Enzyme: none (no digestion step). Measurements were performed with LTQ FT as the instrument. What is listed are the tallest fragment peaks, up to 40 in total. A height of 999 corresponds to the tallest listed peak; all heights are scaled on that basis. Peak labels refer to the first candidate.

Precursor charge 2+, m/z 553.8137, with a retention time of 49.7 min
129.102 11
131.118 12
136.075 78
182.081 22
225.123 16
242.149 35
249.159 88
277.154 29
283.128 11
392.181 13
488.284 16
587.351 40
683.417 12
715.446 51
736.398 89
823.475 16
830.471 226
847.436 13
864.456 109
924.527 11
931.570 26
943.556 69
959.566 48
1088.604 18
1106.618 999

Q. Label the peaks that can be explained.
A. y4 = 488.284, y5 = 587.351, y6 = 715.446, y7 = 830.471, y8 = 943.556, b2 = 277.154, b3 = 392.181, b8 = 959.566, a2 = 249.159, a8 = 931.570, precursor = 1106.618, imm(Y) = 136.075

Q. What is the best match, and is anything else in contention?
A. YLDKVRALE (firm, 99%)